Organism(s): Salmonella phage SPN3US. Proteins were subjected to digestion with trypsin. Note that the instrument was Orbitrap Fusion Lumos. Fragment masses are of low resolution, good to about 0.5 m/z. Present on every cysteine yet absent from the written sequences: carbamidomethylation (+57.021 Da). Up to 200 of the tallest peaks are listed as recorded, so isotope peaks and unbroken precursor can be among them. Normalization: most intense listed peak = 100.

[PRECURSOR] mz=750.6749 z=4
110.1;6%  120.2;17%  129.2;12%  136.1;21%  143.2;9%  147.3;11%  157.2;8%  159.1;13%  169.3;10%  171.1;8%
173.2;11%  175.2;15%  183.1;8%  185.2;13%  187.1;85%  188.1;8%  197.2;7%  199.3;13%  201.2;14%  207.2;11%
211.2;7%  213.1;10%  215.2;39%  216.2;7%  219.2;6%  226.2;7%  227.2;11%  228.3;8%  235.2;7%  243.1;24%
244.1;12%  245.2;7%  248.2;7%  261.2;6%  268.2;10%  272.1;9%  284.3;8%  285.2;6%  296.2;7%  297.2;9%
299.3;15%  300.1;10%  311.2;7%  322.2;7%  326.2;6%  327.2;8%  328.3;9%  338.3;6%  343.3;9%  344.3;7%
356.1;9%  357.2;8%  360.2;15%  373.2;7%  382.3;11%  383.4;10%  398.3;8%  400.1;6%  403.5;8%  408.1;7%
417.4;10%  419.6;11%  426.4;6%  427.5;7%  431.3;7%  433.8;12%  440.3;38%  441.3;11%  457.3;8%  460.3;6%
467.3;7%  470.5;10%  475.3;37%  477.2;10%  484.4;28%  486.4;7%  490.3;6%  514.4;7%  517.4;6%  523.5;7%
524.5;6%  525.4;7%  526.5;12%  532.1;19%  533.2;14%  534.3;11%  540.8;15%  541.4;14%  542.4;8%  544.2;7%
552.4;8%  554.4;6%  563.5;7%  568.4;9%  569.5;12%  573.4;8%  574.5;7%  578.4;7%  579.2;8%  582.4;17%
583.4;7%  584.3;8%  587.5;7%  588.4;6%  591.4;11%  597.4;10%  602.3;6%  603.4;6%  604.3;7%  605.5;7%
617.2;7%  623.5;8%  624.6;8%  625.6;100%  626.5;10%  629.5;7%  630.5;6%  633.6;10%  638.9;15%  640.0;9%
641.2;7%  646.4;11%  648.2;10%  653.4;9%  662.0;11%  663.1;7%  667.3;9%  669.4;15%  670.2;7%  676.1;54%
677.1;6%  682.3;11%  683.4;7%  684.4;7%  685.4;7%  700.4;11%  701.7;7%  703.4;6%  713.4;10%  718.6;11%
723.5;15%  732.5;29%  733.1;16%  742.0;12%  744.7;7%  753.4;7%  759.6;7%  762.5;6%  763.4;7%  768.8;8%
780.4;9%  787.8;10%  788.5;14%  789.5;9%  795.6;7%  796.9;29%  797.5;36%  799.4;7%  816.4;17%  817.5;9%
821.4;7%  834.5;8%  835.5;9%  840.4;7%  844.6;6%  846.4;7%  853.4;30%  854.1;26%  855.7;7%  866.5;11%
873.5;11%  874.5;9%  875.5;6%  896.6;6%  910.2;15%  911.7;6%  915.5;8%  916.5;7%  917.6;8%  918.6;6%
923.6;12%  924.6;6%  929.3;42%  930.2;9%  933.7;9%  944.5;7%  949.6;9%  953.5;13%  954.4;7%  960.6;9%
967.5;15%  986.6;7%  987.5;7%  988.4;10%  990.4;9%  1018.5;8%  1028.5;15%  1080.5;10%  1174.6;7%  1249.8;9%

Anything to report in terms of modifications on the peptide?
No, none to report.

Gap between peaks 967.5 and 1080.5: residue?
Delta = 113.0; match: leucine or isoleucine (L/I) (residue mass 113.1).

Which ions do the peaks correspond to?
- y11^2+, 625.6
- a2, 187.1
- y12^2+, 676.1
- y26^3+, 929.3
- b2, 215.2
- y4, 440.3
- y15^2+, 853.4
- b10^2+, 484.4
- imm. F, 120.2
- y7, 816.4
- y16^2+, 910.2
- b10, 967.5
- y1, 175.2
- y6, 669.4
- y8, 953.5
- b12^2+, 591.4
- y4 M+1, 441.3
- b11, 1080.5
- y3, 343.3
- y5, 568.4
- y7 M+1, 817.5
- b10-H2O, 949.6
- y11, 1249.8
- a3, 284.3
- y8 M+1, 954.4
- y6 M+1, 670.2
- imm. H, 110.1
- b9, 896.6

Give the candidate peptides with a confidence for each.
TLPAVNKGDALTLLELTPAQHFTKPPAR (prob. 0.99)

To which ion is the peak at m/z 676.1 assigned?
For m/z 676.1, the assignment is y12^2+: the last 12 residues (TPAQHFTKPPAR), charge 2+.